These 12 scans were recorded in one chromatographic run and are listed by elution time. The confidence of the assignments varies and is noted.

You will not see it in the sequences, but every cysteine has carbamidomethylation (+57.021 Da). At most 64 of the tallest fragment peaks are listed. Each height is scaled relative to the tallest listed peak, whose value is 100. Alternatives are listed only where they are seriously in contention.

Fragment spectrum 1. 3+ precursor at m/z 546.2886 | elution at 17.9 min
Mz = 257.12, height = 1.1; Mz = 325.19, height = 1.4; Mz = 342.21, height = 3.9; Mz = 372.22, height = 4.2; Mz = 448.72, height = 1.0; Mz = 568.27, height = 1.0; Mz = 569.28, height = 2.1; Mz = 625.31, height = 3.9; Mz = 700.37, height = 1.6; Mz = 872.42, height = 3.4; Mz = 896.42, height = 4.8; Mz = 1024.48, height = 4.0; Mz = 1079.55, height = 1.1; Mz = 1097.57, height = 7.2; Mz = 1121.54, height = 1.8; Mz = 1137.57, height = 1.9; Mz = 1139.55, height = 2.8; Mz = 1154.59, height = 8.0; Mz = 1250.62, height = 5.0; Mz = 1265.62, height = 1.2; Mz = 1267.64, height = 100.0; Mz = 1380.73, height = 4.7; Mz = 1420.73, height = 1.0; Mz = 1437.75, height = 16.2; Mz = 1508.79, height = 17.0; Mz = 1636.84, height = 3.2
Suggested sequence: KKENINIDFSTAEK 35%
Assigned peaks:
1508.79,y13
1024.48,y9
569.28,y10^2
1137.57,y10

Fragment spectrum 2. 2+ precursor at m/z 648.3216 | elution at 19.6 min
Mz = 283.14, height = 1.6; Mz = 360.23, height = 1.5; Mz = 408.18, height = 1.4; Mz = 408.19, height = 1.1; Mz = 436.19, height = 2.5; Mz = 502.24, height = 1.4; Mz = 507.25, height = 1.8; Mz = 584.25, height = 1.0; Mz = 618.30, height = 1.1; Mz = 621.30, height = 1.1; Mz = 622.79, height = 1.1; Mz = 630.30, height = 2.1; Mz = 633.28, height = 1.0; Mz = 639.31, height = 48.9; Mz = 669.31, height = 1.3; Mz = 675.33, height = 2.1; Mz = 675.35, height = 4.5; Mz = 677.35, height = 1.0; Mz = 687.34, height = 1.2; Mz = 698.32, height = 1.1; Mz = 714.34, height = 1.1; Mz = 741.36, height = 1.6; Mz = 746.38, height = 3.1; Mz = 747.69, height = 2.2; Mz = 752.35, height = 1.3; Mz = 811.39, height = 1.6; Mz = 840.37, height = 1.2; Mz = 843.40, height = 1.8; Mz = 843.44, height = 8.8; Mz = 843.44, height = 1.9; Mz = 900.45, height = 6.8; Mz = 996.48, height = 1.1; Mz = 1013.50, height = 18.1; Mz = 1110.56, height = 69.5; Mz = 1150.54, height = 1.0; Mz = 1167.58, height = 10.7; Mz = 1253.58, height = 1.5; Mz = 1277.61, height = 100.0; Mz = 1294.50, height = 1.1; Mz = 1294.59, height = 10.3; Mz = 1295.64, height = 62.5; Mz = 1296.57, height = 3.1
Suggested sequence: no peptide assigned

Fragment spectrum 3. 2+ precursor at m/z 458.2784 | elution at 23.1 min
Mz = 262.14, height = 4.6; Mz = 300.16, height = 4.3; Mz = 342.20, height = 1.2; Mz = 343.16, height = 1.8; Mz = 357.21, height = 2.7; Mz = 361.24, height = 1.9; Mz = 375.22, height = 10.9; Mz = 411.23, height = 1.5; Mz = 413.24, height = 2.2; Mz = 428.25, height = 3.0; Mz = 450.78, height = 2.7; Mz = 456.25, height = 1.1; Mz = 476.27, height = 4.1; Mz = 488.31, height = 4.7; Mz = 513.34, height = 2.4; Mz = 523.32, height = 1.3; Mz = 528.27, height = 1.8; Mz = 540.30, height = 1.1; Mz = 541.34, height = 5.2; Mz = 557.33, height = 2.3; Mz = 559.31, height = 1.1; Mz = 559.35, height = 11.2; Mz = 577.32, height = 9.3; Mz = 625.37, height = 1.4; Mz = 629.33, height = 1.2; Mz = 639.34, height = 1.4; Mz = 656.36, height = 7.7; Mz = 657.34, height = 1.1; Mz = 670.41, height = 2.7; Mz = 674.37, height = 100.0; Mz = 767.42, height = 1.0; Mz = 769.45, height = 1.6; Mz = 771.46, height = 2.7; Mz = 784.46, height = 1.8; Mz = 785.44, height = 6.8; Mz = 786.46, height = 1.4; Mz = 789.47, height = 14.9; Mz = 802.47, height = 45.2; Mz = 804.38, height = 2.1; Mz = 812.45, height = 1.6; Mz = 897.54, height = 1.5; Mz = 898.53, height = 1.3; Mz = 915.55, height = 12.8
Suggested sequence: LKDAILDK 99%
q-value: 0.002 | Protein's organism: Chryseobacterium nematophagum | Order not shown by the fragments: none
Assigned peaks:
674.37,y6
802.47,y7
915.55,precursor
559.35,y5
375.22,y3
656.36,y6-18
785.44,y7-17
541.34,b5
488.31,y4
262.14,y2
300.16,int. DAI
428.25,b4
357.21,b3
513.34,a5
413.24,int. DAIL
784.46,y7-18
769.45,b7
411.23,b4-17
523.32,b5-18
342.20,int. ILD
657.34,y6-17

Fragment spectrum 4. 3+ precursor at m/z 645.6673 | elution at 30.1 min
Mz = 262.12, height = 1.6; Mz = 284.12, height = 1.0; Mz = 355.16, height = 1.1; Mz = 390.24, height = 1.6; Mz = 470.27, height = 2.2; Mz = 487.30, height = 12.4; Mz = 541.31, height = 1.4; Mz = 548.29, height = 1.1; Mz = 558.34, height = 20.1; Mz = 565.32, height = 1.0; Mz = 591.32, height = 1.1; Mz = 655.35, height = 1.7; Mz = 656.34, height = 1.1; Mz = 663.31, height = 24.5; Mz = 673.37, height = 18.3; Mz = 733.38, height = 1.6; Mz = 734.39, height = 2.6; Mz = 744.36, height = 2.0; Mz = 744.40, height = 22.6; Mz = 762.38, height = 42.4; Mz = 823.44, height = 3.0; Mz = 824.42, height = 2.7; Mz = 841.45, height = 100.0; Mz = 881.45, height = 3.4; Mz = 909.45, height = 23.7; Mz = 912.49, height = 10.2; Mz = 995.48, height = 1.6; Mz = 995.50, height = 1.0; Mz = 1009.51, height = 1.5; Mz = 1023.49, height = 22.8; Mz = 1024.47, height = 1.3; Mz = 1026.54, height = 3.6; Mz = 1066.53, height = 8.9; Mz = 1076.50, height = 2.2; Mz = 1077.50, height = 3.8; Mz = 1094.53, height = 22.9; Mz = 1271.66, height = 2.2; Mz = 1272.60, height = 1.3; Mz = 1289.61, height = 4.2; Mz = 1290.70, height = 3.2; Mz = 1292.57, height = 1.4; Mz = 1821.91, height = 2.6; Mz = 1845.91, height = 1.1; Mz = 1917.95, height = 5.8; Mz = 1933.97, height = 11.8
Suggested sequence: unidentified

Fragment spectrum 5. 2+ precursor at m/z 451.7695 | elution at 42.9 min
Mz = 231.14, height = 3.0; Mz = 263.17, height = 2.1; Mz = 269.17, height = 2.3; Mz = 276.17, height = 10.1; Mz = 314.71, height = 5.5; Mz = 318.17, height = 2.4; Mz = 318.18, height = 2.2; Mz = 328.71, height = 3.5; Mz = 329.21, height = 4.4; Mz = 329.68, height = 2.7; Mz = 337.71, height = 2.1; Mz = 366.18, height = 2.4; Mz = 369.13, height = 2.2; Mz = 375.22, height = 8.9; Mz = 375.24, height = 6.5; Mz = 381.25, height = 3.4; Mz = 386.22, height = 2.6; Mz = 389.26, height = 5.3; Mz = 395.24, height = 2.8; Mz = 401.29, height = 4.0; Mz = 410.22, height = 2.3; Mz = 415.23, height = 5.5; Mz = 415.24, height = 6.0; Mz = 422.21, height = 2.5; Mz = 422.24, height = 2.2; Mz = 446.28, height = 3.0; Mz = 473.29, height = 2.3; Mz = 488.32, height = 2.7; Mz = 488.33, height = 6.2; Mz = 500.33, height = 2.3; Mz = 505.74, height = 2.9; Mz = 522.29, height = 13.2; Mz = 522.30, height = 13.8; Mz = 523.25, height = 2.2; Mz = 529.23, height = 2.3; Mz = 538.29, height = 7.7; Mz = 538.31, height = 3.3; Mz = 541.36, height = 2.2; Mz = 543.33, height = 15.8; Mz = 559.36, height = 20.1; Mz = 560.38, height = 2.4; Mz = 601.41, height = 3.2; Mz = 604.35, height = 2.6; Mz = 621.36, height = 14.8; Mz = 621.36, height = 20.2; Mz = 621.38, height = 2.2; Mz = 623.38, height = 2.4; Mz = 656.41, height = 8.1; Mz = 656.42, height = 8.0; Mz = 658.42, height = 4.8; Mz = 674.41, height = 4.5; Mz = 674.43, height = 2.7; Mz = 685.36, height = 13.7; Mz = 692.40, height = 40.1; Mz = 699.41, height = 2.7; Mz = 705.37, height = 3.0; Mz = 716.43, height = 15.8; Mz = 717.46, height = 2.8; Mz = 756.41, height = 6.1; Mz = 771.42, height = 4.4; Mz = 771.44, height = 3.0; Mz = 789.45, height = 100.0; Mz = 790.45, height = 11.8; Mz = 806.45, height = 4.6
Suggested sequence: unassigned

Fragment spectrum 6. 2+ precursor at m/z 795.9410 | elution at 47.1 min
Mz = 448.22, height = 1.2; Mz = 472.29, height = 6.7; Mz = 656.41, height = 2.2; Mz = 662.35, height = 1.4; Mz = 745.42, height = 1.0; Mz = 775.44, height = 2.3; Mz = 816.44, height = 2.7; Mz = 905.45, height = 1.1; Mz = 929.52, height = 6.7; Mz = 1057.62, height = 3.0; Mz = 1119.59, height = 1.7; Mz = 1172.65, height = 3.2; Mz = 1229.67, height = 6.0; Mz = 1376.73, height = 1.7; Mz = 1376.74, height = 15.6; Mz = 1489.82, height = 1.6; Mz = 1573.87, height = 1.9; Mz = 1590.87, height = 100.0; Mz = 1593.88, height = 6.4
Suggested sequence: none found

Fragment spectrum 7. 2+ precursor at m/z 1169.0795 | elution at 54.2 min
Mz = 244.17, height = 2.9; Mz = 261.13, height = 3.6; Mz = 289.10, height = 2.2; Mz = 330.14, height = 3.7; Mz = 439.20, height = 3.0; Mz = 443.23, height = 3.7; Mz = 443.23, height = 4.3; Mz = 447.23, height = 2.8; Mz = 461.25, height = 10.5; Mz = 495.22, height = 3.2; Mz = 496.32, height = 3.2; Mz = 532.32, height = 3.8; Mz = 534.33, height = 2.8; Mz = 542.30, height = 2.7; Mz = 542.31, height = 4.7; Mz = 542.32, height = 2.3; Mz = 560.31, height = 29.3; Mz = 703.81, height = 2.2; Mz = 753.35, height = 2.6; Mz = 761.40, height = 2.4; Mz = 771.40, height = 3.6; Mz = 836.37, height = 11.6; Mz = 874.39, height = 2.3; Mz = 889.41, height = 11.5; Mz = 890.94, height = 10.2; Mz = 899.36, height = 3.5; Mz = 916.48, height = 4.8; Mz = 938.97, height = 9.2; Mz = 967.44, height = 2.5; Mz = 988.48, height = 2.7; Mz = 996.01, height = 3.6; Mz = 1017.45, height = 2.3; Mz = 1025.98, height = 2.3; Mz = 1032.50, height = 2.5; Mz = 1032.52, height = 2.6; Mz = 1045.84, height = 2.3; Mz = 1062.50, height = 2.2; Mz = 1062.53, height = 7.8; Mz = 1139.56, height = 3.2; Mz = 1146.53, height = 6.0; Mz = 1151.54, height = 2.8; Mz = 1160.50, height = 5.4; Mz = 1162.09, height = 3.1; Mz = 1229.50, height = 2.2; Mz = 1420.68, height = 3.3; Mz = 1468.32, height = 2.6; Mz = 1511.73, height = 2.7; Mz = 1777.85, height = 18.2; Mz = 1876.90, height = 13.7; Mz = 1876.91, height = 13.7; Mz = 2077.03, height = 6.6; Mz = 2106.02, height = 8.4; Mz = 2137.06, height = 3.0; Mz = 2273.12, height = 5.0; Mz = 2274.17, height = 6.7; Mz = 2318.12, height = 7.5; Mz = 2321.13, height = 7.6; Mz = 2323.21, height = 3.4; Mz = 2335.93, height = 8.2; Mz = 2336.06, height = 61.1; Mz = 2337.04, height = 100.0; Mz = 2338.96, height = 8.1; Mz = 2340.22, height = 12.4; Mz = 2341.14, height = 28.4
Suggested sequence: no reliable match

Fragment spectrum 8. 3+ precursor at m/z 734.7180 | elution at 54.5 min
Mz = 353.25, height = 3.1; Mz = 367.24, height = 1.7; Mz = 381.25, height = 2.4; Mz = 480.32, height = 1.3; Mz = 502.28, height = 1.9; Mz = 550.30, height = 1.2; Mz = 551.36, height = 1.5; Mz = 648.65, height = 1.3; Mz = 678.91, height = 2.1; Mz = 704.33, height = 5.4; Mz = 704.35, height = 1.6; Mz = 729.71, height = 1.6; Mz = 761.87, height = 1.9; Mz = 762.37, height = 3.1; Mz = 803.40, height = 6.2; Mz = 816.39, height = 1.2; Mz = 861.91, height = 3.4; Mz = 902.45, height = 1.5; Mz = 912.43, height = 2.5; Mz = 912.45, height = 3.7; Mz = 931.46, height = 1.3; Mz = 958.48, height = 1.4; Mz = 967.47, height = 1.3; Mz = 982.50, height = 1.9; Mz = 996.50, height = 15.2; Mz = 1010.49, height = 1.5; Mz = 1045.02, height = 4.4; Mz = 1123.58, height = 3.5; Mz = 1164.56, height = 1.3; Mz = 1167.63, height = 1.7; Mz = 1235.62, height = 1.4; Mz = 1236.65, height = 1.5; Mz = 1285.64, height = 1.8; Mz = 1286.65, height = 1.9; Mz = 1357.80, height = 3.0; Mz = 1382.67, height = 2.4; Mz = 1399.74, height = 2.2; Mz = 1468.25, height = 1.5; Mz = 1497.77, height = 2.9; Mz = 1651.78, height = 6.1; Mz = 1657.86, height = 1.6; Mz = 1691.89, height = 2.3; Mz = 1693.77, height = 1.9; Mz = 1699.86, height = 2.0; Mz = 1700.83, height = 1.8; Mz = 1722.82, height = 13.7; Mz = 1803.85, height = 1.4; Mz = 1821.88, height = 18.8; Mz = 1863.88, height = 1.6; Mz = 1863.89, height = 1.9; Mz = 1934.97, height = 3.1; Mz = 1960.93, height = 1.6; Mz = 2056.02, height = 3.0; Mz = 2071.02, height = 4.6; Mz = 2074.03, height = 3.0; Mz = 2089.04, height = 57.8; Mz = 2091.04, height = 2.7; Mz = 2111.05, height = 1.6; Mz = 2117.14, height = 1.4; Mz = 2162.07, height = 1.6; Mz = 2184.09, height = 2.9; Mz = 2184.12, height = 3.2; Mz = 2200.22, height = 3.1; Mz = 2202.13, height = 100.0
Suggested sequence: IPKYWKFVDEFPM[Oxidation]TISGK 35%
Assigned peaks:
2202.13,precursor
2089.04,y17
996.50,y16^2
2071.02,y17-18
1045.02,y17^2
2056.02,b17
1863.89,y15
1700.83,y14

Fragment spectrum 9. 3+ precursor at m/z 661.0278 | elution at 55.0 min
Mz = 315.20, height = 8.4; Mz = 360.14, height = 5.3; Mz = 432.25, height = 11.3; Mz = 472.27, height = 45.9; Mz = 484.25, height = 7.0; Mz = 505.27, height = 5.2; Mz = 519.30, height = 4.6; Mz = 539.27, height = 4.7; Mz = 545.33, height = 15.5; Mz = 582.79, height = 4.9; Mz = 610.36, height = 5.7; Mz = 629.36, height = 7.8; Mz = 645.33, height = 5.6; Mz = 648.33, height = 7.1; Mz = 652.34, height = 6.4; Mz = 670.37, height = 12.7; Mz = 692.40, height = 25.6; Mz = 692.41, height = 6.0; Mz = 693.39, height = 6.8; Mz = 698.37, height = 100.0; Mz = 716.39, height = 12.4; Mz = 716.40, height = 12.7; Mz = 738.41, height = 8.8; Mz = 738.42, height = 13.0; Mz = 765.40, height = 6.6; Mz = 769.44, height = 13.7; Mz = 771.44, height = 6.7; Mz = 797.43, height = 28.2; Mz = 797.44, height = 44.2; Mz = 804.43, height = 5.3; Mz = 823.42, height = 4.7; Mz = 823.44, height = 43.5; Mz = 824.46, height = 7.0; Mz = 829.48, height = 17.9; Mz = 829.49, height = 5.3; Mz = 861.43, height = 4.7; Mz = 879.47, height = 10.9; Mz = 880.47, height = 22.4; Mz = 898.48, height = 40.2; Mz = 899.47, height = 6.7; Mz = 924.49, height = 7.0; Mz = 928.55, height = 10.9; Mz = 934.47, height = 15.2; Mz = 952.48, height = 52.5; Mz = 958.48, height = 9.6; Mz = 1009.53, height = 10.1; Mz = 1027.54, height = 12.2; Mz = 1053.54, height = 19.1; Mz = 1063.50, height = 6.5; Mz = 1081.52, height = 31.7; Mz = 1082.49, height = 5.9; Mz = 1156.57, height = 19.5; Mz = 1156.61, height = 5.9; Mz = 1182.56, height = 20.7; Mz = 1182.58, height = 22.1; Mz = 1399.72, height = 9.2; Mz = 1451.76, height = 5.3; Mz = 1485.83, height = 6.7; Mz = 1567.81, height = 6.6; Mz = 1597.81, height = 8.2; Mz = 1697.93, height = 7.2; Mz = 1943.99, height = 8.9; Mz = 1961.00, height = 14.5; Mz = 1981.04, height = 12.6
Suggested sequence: no peptide assigned
Several fragments fit a peptide of similar m/z: RLAMPEVTEEMFLDGLK, 3+, precursor 660.34. Ions: y4 432.25, b4 472.27, y5 545.33, y6 692.40, b6 698.37, b7 797.43, y7 823.44, b8 898.48, y8 952.48, y9 1081.52, b10 1156.57

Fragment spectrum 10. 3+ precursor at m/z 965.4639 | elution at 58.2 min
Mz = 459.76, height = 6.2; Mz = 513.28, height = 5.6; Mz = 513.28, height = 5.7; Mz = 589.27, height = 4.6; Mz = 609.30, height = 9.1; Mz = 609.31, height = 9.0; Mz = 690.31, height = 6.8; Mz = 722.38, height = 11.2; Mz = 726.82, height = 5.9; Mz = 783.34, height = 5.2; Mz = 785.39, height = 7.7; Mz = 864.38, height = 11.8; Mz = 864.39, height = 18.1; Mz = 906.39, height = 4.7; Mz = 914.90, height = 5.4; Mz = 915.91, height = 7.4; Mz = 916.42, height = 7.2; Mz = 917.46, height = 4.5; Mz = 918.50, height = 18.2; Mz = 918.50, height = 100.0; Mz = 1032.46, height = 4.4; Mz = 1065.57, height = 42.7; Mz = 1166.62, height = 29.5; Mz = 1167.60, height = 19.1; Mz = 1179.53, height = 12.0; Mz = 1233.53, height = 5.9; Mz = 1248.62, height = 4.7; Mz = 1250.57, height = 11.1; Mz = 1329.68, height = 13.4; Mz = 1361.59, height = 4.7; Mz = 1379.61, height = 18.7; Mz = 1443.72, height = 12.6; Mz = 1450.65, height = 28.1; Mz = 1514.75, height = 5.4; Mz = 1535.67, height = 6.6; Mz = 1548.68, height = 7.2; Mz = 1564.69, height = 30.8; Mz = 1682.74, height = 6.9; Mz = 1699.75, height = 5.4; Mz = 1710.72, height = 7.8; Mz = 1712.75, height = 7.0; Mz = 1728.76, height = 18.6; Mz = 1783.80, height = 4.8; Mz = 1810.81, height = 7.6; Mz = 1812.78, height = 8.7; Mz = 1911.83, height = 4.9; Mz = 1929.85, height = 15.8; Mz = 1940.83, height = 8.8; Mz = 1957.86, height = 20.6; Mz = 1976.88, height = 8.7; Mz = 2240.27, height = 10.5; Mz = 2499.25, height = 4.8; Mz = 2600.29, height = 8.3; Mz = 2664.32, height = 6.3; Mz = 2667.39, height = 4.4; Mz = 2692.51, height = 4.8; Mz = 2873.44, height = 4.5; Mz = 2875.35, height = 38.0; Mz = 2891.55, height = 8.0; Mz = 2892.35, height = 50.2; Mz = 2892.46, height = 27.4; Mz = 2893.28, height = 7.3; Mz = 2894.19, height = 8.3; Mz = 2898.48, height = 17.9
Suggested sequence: unidentified
Several fragments fit a peptide of similar m/z: KNNGVCIMDFAEANYTFPVINSNFK, 3+, precursor 965.13. Ions: b5 513.28, y5 609.30, y6 722.38, y8 918.50, b9 1032.46, y9 1065.57, y10 1166.62, b10 1179.53, b11 1250.57, y11 1329.68, b12 1379.61, y12 1443.72, b13 1450.65, b14 1564.69

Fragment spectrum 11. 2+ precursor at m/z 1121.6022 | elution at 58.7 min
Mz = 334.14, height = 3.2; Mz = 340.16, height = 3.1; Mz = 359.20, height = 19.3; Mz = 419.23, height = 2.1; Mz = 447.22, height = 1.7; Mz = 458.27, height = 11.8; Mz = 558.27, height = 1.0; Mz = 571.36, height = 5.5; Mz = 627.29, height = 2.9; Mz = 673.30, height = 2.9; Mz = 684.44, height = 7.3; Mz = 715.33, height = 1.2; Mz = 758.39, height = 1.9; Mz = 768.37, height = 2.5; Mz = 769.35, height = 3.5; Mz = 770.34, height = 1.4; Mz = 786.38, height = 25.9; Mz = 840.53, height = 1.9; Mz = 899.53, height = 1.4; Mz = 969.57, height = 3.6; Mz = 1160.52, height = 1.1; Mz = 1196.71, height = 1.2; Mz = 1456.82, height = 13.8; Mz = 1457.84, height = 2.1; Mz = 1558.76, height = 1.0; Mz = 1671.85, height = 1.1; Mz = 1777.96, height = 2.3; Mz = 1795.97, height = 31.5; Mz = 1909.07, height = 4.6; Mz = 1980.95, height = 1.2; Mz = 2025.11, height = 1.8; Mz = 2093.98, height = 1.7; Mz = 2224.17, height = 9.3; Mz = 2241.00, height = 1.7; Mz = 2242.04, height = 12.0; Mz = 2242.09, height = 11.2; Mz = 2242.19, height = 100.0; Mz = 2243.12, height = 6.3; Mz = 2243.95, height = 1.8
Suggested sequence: unidentified

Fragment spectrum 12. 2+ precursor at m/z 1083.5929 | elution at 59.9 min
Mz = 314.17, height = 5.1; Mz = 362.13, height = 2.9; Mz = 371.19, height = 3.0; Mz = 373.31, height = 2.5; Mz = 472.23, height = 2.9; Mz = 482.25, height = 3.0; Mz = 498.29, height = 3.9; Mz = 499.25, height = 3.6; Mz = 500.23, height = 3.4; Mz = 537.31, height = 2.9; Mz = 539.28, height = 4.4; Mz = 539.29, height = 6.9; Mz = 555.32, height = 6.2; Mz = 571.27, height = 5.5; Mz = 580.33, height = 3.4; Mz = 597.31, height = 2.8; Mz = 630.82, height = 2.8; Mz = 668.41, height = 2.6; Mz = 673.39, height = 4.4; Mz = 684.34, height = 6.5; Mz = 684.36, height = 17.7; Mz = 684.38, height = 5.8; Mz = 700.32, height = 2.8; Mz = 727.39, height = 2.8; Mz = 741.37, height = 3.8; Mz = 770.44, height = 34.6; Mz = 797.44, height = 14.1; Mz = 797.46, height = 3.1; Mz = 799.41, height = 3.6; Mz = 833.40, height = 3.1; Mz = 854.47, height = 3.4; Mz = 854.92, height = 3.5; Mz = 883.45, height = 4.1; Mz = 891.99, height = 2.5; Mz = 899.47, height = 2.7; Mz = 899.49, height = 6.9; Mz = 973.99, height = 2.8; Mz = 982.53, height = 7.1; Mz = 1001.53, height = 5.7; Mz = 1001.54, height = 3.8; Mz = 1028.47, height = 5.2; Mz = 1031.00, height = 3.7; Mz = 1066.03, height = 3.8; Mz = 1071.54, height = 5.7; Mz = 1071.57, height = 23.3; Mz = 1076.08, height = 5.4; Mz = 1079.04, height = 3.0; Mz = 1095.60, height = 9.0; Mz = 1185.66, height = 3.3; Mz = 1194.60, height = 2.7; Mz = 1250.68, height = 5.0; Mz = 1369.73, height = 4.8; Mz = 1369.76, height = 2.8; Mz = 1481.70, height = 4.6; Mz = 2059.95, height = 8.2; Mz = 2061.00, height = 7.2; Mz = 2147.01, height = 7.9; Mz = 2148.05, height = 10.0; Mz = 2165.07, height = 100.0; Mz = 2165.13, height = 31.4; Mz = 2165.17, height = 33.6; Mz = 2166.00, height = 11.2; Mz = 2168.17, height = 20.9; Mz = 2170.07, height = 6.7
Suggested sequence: IADALAELGQLATQPDANIIK with an M+1 precursor 90%
Order not shown by the fragments: I1-A6, A12-Q14, D16-K21
Assigned peaks:
770.44,y7
684.36,b7
797.44,b8
1095.60,b11
982.53,b10
555.32,b6
673.39,y6
854.47,b9
537.31,b6-18

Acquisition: Species: Chryseobacterium nematophagum. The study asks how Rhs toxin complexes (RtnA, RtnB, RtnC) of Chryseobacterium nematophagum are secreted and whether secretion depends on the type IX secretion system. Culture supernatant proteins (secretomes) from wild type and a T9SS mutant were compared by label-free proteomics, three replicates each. Recorded for this sample: material: culture supernatant (secreted proteins); time: overnight culture; extract: TCA precipitation. Cleaved with trypsin. Measured on timsTOF HT.